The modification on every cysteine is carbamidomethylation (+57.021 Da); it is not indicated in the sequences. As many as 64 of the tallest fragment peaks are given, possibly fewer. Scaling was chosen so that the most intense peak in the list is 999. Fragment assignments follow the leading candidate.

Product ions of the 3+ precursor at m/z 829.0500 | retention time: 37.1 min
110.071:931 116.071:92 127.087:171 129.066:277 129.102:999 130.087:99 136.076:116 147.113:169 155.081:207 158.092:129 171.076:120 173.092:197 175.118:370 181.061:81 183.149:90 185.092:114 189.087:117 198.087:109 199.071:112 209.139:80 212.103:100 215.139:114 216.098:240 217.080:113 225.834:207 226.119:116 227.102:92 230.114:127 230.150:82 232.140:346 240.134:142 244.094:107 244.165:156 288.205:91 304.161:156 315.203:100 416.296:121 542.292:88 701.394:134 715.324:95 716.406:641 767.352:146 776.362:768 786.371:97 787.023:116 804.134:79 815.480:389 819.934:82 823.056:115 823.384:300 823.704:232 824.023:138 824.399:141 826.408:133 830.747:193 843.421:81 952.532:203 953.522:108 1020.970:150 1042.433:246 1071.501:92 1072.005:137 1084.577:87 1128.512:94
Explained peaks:
Imm-H: 110.071
y7: 716.406
y8: 815.480
y1: 175.118
y2: 232.140
precursor-NH3+++: 823.384
b2: 129.066
y9: 952.532
y19++: 1020.970
y20++ 13C: 1072.005
y1-NH3: 158.092
b3: 230.114
precursor-H2O+++: 823.056
b3-H2O: 212.103
y21++: 1128.512
y20++: 1071.501
y10++: 542.292
Best match: GATNTSNGDTKEN[Ammonia-loss]EMHVGSLLNGR
Conf.: doubtful
Alternatives: GATNTSN[Ammonia-loss]GDTKENEMHVGSLLNGR - doubtful
Same sequence; the site is what is uncertain.

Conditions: The sample under study is from Homo sapiens. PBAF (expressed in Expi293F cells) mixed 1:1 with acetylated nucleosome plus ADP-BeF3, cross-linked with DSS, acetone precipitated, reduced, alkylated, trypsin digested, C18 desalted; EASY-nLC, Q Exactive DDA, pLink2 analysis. Recorded for this sample: strain: Expi293F; material: purified recombinant PBAF complex bound to acetylated nucleosome; treatment: DSS cross-linking with ADP-BeF3. The digestion used trypsin. Measured on Q Exactive (HCD).